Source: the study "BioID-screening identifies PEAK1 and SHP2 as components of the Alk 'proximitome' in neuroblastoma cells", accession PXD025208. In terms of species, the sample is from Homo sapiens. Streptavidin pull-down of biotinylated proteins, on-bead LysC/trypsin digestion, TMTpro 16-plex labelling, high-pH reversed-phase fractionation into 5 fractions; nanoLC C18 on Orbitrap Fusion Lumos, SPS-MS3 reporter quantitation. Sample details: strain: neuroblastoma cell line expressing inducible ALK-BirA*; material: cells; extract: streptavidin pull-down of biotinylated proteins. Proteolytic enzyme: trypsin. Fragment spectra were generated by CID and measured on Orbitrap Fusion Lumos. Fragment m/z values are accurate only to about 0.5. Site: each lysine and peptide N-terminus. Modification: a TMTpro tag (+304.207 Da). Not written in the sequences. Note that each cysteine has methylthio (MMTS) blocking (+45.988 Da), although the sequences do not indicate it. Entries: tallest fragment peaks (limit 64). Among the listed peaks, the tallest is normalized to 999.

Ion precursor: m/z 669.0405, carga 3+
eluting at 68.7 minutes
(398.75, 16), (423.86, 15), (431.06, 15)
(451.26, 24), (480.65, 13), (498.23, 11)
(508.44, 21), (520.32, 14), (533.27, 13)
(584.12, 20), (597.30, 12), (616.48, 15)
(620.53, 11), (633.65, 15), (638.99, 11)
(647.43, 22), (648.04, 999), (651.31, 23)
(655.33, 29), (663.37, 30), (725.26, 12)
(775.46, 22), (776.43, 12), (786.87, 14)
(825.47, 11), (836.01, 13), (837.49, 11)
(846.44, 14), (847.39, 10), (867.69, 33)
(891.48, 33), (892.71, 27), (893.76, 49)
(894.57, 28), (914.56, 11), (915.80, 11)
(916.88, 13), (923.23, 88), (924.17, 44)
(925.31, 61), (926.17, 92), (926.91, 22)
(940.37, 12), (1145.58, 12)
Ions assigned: b4 (775.46), b13++ (867.69), prec-H2O+++ (663.37), b4 iso1 (776.43)
What it could be:
1. EVLEALGEVM(ox)VSRPR 0.90
PTMs: oxidation on M10 | Calculated monoisotopic mass: 2004.0999 Da | Error: -0.1 ppm | Observed mass: 2004.100 Da | Order taken from the database: E1-E4, A5-R13, P14-R15